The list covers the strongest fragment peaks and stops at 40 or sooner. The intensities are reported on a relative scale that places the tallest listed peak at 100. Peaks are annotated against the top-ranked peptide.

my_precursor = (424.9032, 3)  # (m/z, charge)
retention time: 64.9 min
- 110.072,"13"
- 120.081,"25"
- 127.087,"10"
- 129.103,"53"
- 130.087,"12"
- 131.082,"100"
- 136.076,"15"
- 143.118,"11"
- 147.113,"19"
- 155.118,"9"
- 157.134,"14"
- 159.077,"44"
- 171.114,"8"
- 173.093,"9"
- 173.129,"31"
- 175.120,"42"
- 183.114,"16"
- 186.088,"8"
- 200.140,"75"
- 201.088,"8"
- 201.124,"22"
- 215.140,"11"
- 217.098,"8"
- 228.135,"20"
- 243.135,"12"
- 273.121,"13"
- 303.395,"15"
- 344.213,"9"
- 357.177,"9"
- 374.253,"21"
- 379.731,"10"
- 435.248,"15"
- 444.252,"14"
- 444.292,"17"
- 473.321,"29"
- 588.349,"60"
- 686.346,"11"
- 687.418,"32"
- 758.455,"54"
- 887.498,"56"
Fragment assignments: y1+ (175.120), y3+ (374.253), y4+ (473.321), y5+ (588.349), y6+ (687.418), y6++ (344.213), y7+ (758.455), y7++ (379.731), y8+ (887.498), y8++ (444.252), b2+ (159.077), b3+ (273.121), y8-H2O++ (435.248), a2+ (131.082), AV-CO internal (143.118), AV internal (171.114), EA-CO internal (173.093), AN internal (186.088), AK internal (200.140), EA internal (201.088), IE-CO internal (215.140), NI internal (228.135), IE internal (243.135), NIE internal (357.177)
Best candidate: SANIEAVDVAKR
Conf.: 0.99
Alternatives: none
Calculated mass: 1271.6834 Da
Precursor mass error: +3.5 ppm
Bond coverage: 9 of 11
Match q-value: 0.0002
Source protein: Glycine cleavage system P protein (Gldc, Q9VH09)
Location: 849-860
Protein's organism: Drosophila melanogaster
Observed mass: 1271.688 Da

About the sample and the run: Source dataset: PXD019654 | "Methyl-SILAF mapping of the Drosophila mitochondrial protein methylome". Source species: Drosophila melanogaster. The digestion used trypsin. Fragmentation | HCD.